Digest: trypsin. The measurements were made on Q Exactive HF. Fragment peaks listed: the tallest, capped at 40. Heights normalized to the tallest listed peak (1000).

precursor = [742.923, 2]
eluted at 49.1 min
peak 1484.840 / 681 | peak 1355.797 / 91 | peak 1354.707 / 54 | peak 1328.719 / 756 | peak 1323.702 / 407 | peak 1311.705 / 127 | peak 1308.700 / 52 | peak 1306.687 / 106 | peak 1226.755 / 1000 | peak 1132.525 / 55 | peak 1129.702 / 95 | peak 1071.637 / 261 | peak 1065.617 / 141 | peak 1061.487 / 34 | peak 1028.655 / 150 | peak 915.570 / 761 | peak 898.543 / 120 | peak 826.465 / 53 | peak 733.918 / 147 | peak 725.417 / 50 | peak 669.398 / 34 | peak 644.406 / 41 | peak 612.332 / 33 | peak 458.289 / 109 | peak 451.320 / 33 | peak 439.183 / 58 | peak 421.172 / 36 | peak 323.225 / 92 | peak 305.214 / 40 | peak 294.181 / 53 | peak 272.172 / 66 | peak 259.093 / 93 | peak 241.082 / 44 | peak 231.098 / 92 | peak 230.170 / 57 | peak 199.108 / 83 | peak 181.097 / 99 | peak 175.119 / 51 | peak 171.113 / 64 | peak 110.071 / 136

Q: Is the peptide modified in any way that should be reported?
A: Yes - a TMTpro tag on K8.

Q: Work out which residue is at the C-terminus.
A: The residue is arginine (R).

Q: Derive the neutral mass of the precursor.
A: 1483.831 Da, from (m/z − 1.00728) × 2.

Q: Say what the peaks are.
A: 171.113 is int(PT-CO), 175.119 is y1+, 181.097 is int(PT-H2O), 199.108 is int(PT), 231.098 is a2+, 241.082 is b2-H2O+, 259.093 is b2+, 272.172 is y2+, 305.214 is intact tag, 439.183 is b4-H2O+, 458.289 is y5++, 644.406 is int(PNK(tmtpro)), 669.398 is y9-H2O++, 733.918 is precursor-H2O++, 898.543 is y5-NH3+, 915.570 is y5+, 1028.655 is y6+, 1129.702 is y7+, 1226.755 is y8+, 1355.797 is y9+, 1484.840 is precursor+

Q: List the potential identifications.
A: EEPTLPNK(tmtpro)PR
Chance of being right: 0.99

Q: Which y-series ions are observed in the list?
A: y1, y2, y5, y6, y7, y8 and y9.